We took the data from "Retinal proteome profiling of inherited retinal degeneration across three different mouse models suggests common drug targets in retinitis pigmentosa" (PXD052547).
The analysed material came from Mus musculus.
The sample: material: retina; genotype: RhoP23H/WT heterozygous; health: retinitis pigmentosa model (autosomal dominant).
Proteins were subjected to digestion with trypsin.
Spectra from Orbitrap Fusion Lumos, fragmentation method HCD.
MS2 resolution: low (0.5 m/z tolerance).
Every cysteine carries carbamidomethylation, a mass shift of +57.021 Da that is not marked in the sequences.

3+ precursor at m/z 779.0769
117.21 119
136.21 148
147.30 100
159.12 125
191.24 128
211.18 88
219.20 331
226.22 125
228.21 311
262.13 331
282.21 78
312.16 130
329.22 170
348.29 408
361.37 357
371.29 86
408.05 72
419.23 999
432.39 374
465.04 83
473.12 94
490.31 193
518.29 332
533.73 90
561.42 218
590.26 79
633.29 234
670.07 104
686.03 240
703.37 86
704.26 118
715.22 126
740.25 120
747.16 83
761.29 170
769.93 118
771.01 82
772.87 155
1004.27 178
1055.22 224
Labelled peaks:
147.30,y1+
590.26,y5+
703.37,y6+
465.04,y9++
1004.27,y19++
670.07,y19+++
228.21,b2+
329.22,b3+
704.26,b13++
211.18,b2-NH3+
312.16,b3-NH3+
408.05,b4-H2O+
Rank 1: VQTPQSPHQHPVAPGAIADKEK
Match probability: 90%
Modifications: none | Monoisotopic mass: 2334.2080 Da | Precursor mass error: +0.4 ppm | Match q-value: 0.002 | Taxon: Mus musculus | Neutral mass: 2334.209 Da